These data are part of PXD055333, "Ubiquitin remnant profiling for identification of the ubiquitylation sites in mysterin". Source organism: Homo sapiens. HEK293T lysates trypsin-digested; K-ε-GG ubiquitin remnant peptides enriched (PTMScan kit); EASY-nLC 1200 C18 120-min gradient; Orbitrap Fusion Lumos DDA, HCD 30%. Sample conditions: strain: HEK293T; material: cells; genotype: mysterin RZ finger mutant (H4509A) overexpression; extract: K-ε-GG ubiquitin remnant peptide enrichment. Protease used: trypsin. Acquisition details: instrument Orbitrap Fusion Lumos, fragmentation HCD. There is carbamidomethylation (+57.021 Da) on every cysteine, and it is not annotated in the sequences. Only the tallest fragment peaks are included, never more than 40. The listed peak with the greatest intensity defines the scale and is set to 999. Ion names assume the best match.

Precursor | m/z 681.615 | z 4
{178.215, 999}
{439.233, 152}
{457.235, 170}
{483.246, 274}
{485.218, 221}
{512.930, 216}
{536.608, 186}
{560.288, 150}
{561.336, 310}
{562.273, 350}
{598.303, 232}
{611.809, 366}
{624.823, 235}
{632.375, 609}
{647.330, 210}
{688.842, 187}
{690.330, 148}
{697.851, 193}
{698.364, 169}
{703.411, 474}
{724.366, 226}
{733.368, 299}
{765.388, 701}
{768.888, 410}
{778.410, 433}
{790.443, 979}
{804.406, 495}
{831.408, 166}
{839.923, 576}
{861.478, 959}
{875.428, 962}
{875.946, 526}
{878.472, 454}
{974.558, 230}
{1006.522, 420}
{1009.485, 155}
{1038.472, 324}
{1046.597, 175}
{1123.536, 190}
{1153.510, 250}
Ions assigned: y4 (561.336), y5 (632.375), y6 (703.411), y7 (790.443), y8 (861.478), y9 (974.558), y25(4+) (624.823), b9 (1009.485), b10 (1123.536), b10(2+) (562.273), b11(2+) (611.809), b12(2+) (647.330), b13(2+) (697.851), b14(2+) (733.368), b15(2+) (768.888), b15(3+) (512.930), b16(2+) (804.406), b16(3+) (536.608), b17(2+) (839.923), b17(3+) (560.288), b13-18(2+) (688.842), b14-18(2+) (724.366), b17-17(2+) (831.408)
Suggested sequence: KVEHEISEGNVATAAAAALASAATK[GG]AK
Chance of being right: 85%
Competing matches: KVEHEISEGNVATAAAAALASAATKAK[GG] 10%
The site of the modification is ambiguous.
Elemental formula: C115H195N35O41
Explained intensity: 55%
Bonds covered: 16 of 26
Protein match: SWI/SNF complex subunit SMARCC1 (SMARCC1, Q92922)
Organism: Homo sapiens
Order not shown by the fragments: K1-V2, E3-G9, T24-K27